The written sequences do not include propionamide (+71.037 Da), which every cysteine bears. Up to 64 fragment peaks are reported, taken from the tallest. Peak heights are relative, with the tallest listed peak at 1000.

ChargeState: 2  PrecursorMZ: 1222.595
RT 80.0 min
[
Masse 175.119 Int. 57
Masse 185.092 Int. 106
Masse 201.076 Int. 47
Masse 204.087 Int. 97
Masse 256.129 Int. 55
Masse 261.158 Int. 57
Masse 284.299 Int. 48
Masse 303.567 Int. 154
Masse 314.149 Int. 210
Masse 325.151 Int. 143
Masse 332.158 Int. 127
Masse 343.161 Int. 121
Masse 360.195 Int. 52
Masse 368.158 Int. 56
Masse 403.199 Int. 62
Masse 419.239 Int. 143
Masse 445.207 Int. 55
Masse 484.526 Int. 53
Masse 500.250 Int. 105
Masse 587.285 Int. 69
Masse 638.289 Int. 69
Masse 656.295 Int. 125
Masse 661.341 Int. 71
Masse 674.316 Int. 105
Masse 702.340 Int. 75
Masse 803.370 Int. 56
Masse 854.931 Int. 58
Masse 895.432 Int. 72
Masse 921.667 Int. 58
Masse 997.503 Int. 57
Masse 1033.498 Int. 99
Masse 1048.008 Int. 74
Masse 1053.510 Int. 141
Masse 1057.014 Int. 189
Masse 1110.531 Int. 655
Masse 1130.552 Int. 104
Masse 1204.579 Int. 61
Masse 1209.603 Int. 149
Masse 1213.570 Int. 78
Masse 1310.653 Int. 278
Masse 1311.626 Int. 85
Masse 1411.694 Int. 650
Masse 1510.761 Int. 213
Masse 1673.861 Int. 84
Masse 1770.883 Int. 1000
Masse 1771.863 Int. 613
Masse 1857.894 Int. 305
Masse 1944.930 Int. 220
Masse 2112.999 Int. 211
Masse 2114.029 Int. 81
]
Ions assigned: 175.119 y1 +R; 419.239 y3 +PF; 661.341 y5 +QN; 895.432 y7 +SF; 1053.510 y9 +GT; 1110.531 y10 +G; 1209.603 y11 +V; 1310.653 y12 +T; 1411.694 y13 +T; 1510.761 y14 +V; 1770.883 y16 +PY; 1857.894 y17 +S; 1944.930 y18 +S; 2112.999 y20 +PA; 1057.014 y20++; 1130.552 y21++ +F; 185.092 b2 +PS; 332.158 b3 +F; 500.250 b5 +PA; 587.285 b6 +S; 674.316 b7 +S; 1033.498 b10 +PYV; 1048.008 y20-H2O++; 314.149 b3-H2O; 656.295 b7-H2O; 256.129 internal PAS; 343.161 internal PASS; 403.199 internal SFPA
Top candidate: PSFPASSPYVTTVGGTSFQNPFR (99%)
Modifications: none; Elemental formula: C112H162N28O34; Calculated mass: 2443.1808 Da; Intensity explained: 73%; Bond coverage: 15 of 22; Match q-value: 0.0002; Source protein: Tripeptidyl-peptidase 1 (TPP1, Q0V8B6); Residues: 376-398; Organism: Bos taurus

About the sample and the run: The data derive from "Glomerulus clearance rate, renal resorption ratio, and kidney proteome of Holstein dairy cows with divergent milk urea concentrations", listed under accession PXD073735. The sample was sourced from Bos taurus. The sample: strain: German Holstein; material: kidney cortex and medulla; medium: total mixed ration, 15% crude protein. The peptides result from digestion with trypsin. The mass spectrometer used for acquisition was Q Exactive HF.